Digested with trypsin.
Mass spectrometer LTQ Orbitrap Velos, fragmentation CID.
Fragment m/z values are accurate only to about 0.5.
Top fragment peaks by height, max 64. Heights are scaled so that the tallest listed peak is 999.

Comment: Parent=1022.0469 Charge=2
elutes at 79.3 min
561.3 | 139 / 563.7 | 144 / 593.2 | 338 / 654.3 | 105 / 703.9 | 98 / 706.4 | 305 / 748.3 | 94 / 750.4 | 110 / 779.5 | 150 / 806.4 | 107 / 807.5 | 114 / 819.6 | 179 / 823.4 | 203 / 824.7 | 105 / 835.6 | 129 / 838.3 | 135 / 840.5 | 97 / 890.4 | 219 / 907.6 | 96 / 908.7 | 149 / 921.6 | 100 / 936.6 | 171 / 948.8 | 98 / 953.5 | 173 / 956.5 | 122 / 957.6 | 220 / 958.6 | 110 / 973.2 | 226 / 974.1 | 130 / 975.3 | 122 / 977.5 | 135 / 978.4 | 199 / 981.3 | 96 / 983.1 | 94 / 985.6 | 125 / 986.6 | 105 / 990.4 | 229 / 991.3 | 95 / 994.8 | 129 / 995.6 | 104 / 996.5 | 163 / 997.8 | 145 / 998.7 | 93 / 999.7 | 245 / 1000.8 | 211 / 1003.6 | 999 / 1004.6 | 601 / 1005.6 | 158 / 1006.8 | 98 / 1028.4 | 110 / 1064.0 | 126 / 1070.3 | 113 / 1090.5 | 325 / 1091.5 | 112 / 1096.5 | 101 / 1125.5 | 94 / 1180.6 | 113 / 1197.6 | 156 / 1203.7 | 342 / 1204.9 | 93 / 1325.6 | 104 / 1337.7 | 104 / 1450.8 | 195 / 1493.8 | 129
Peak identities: 593.2 -> y5, 706.4 -> y6, 819.6 -> y7, 823.4 -> b8-NH3, 840.5 -> b8, 890.4 -> y8, 953.5 -> b9, 1090.5 -> y10, 1091.5 -> y10 iso1, 1203.7 -> y11, 1204.9 -> y11 iso1, 1337.7 -> b13, 1450.8 -> b14
First choice: AVDNVNNIIAEAIIGFDVR
Match probability: 90%
Modified residues: none
Chemical formula: C90H147N25O29
Share of listed intensity explained: 25%
Cleavages seen: 6 of 18
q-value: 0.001